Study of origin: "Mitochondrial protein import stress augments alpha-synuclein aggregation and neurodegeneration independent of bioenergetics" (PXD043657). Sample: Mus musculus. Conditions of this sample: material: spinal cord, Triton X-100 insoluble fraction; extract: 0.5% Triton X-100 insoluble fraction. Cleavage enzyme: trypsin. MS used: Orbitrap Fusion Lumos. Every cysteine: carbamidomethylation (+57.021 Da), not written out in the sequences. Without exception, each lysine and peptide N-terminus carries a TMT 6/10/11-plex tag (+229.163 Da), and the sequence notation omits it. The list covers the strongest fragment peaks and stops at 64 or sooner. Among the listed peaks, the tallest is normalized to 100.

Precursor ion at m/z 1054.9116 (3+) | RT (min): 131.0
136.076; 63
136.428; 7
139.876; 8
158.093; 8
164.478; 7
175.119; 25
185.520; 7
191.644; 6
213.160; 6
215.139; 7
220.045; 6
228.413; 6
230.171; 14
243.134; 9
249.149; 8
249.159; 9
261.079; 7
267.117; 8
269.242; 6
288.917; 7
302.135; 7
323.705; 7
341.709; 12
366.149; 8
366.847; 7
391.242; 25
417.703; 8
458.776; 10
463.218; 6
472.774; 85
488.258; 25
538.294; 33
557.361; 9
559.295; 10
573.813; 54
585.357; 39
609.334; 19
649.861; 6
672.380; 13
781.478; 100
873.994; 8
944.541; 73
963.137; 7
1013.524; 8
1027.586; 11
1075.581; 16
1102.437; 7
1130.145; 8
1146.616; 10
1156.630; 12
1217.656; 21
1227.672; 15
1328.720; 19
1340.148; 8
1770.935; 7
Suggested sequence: VGAGAPVYMAAVLEYLTAEILELAGNAAR
Chance of being right: 0.99
Chemical formula: C140[13C]4H233N34[15N]O42S | Calculated monoisotopic mass: 3161.6998 Da | Precursor mass error: +4.2 ppm | Matched intensity: 55% | Bond coverage: 14 of 28 | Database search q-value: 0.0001 | Order not shown by the fragments: V1-A5, P6-V7, V12-L16, I20-E22, G25-A28
Interpreted peaks: 136.076 = Imm-Y, 158.093 = y(1)-NH3, 175.119 = y(1), 213.160 = internal VL, 215.139 = internal LT, 230.171 = tag ion, 243.134 = internal LE, 302.135 = internal TAE, 366.149 = internal YMA, 488.258 = y(5), 557.361 = a(5), 559.295 = y(6), 585.357 = b(5), 672.380 = y(7), 781.478 = b(7), 944.541 = b(8), 1027.586 = y(10), 1075.581 = b(9), 1146.616 = b(10), 1156.630 = y(11), 1217.656 = b(11), 1227.672 = y(12), 1328.720 = y(13)